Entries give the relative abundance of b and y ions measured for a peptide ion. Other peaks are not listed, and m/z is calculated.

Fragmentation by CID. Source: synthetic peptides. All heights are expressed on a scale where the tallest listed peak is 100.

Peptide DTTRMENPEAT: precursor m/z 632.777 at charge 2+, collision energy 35
<peaks>
(191.103, 1) y2
(217.082, 1) b2
(303.139, 1) b5^2+
(318.130, 1) b3
(320.145, 1) y3
(367.661, 1) b6^2+
(417.198, 25) y4
(424.682, 1) b7^2+
(473.208, 1) b8^2+
(474.216, 2) y8^2+
(474.231, 2) b4
(524.740, 1) y9^2+
(531.241, 6) y5
(537.730, 11) b9^2+
(573.248, 100) b10^2+
(575.264, 3) y10^2+
(605.271, 4) b5
(660.284, 1) y6
(734.314, 9) b6
(791.324, 1) y7
(848.357, 42) b7
(945.409, 1) b8
(947.425, 1) y8
(1048.473, 1) y9
(1074.452, 9) b9
(1145.489, 2) b10
(1149.521, 1) y10
</peaks>

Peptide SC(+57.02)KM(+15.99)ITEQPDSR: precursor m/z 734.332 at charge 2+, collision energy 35
<peaks>
(248.070, 14) b2
(262.151, 83) y2
(369.170, 1) b6^2+
(376.165, 16) b3
(377.178, 6) y3
(474.231, 78) y4
(497.720, 1) b8^2+
(523.200, 7) b4
(546.247, 1) b9^2+
(602.289, 69) y5
(610.801, 86) y10^2+
(636.284, 29) b5
(647.276, 8) b11^2+
(832.380, 100) y7
(866.375, 37) b7
(945.464, 61) y8
(994.433, 46) b8
(1091.486, 2) b9
(1092.499, 63) y9
(1206.513, 78) b10
(1220.594, 11) y10
(1293.545, 1) b11
</peaks>

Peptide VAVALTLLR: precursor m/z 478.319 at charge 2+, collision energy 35
<peaks>
(171.113, 32) b2
(175.119, 8) y1
(251.671, 1) y4^2+
(270.181, 29) b3
(288.203, 27) y2
(308.213, 1) y5^2+
(341.218, 30) b4
(343.732, 1) y6^2+
(393.266, 55) y7^2+
(401.287, 31) y3
(428.784, 2) y8^2+
(454.302, 45) b5
(502.335, 90) y4
(555.350, 15) b6
(615.419, 78) y5
(668.434, 18) b7
(686.456, 93) y6
(781.518, 12) b8
(785.524, 100) y7
(856.561, 8) y8
</peaks>

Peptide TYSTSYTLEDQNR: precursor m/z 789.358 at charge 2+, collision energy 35
<peaks>
(265.118, 10) b2
(289.162, 7) y2
(352.150, 5) b3
(417.220, 20) y3
(438.215, 1) y7^2+
(453.198, 2) b4
(519.746, 1) y8^2+
(532.247, 60) y4
(540.230, 5) b5
(563.262, 2) y9^2+
(613.786, 1) y10^2+
(657.302, 33) y11^2+
(661.290, 79) y5
(703.293, 9) b6
(738.834, 3) y12^2+
(774.374, 55) y6
(804.341, 3) b7
(875.422, 100) y7
(917.425, 7) b8
(1038.485, 57) y8
(1046.468, 10) b9
(1125.517, 33) y9
(1161.495, 8) b10
(1226.565, 19) y10
(1289.553, 4) b11
(1313.597, 38) y11
(1403.596, 3) b12
(1476.660, 1) y12
</peaks>

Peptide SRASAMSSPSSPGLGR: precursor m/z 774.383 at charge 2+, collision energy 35
<peaks>
(232.140, 4) y2
(244.140, 15) b2
(315.178, 17) b3
(345.224, 5) y3
(402.210, 15) b4
(402.246, 15) y4
(438.206, 7) b9^2+
(473.247, 9) b5
(499.299, 76) y5
(525.238, 7) b11^2+
(573.764, 10) b12^2+
(586.331, 38) y6
(602.275, 9) b13^2+
(604.287, 68) b6
(617.298, 24) y13^2+
(652.817, 15) y14^2+
(673.363, 42) y7
(687.328, 35) b15^2+
(691.319, 37) b7
(770.416, 18) y8
(778.351, 8) b8
(857.448, 51) y9
(875.404, 2) b9
(944.480, 100) y10
(962.436, 26) b10
(1049.468, 86) b11
(1075.520, 48) y11
(1146.521, 33) b12
(1146.557, 33) y12
(1203.542, 6) b13
(1233.589, 41) y13
(1304.626, 65) y14
(1316.626, 13) b14
(1373.648, 60) b15
</peaks>

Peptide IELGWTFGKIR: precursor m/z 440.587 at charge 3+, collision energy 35
<peaks>
(144.605, 1) y2^2+
(175.119, 1) y1
(208.653, 1) y3^2+
(243.134, 58) b2
(288.203, 1) y2
(310.698, 2) y5^2+
(356.218, 6) b3
(361.221, 3) y6^2+
(413.239, 1) b4
(416.298, 1) y3
(473.319, 4) y4
(482.772, 32) y8^2+
(539.314, 100) y9^2+
(573.321, 1) b10^2+
(599.319, 1) b5
(603.835, 63) y10^2+
(620.388, 3) y5
(700.366, 1) b6
(721.436, 2) y6
(847.435, 1) b7
(904.456, 1) b8
(907.515, 1) y7
(964.536, 1) y8
(1032.551, 1) b9
</peaks>

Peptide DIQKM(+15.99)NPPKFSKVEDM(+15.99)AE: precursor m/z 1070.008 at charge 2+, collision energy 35
<peaks>
(357.177, 3) b3
(366.133, 4) y3
(481.160, 2) y4
(485.272, 3) b4
(536.237, 1) y9^2+
(600.284, 1) y10^2+
(608.313, 1) b10^2+
(610.202, 3) y5
(632.307, 7) b5
(651.829, 1) b11^2+
(697.337, 1) y12^2+
(709.271, 6) y6
(715.877, 2) b12^2+
(746.350, 27) b6
(754.359, 2) y13^2+
(765.411, 6) b13^2+
(827.876, 4) y14^2+
(829.932, 30) b14^2+
(837.366, 9) y7
(843.403, 7) b7
(887.446, 100) b15^2+
(891.924, 15) y15^2+
(924.398, 27) y8
(940.456, 2) b8
(955.953, 12) y16^2+
(960.963, 19) b16^2+
(996.482, 54) b17^2+
(1012.495, 49) y17^2+
(1071.466, 2) y9
(1199.561, 5) y10
(1215.619, 6) b10
(1296.614, 13) y11
(1302.651, 6) b11
(1393.667, 66) y12
(1430.746, 10) b12
(1507.710, 15) y13
(1529.814, 10) b13
(1654.745, 7) y14
(1658.857, 6) b14
(1773.884, 11) b15
(1782.840, 1) y15
</peaks>

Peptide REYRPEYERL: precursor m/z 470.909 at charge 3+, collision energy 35
<peaks>
(132.102, 1) y1
(143.579, 1) b2^2+
(209.126, 2) y3^2+
(225.111, 1) b3^2+
(286.151, 38) b2
(288.203, 19) y2
(290.658, 1) y4^2+
(303.161, 59) b4^2+
(351.688, 3) b5^2+
(355.179, 1) y5^2+
(403.706, 19) y6^2+
(416.209, 38) b6^2+
(417.246, 8) y3
(449.214, 15) b3
(481.756, 2) y7^2+
(497.741, 16) b7^2+
(562.262, 77) b8^2+
(563.288, 100) y8^2+
(580.309, 33) y4
(605.315, 3) b4
(627.809, 24) y9^2+
(702.368, 1) b5
(709.352, 5) y5
(806.404, 27) y6
(831.411, 1) b6
(962.505, 1) y7
(994.474, 1) b7
(1123.517, 1) b8
(1125.569, 1) y8
</peaks>